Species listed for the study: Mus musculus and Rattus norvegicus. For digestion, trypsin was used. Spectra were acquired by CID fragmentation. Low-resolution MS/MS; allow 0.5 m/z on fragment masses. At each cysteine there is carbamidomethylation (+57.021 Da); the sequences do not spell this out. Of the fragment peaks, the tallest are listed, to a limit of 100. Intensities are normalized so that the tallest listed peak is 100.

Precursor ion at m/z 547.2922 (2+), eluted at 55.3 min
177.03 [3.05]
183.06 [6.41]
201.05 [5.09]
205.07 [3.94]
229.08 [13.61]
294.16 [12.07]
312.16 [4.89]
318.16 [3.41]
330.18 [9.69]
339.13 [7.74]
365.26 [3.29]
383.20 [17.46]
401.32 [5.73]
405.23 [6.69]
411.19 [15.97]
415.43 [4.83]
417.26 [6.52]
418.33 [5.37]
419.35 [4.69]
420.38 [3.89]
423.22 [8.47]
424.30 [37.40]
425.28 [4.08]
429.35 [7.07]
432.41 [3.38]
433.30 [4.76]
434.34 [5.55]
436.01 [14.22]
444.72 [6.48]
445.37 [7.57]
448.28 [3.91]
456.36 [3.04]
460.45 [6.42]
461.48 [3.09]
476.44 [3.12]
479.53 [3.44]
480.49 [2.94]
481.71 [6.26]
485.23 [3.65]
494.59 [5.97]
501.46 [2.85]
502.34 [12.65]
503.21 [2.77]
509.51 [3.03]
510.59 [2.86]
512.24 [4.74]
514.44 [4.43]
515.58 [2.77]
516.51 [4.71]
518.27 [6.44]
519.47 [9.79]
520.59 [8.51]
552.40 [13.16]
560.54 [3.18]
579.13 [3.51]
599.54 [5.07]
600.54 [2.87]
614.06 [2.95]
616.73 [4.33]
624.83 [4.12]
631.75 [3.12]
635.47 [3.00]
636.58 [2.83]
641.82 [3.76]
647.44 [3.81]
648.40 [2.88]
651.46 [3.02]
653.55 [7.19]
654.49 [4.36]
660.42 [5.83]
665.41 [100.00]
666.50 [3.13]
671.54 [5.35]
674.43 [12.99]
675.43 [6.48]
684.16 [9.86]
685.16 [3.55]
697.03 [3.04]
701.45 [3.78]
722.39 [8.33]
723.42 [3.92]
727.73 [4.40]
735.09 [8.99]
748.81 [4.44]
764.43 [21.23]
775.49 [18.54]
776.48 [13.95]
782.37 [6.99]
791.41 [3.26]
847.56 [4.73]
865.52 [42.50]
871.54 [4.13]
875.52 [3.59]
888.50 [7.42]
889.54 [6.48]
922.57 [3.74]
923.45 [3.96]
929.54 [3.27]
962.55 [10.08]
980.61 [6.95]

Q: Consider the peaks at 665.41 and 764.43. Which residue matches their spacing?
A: With a residue mass of 99.07, valine (V) matches the gap of 99.02.

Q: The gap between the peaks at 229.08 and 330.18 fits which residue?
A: The gap is 101.10, which matches threonine (T), residue mass 101.05.

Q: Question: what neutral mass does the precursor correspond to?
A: 1092.570 Da, i.e. (m/z − 1.00728) × 2.

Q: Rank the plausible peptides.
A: LDTVLEEFK (near certain)

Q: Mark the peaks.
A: 665.41 = y5; 865.52 = y7; 424.30 = y7-H2O++; 764.43 = y6; 383.20 = y6++; 411.19 = b4-H2O; 229.08 = b2; 552.40 = y4; 294.16 = y2; 962.55 = y8-H2O; 330.18 = b3; 423.22 = y3; 782.37 = b7-H2O; 405.23 = y3-H2O; 312.16 = b3-H2O; 929.54 = b8-H2O; 666.50 = y5 M+1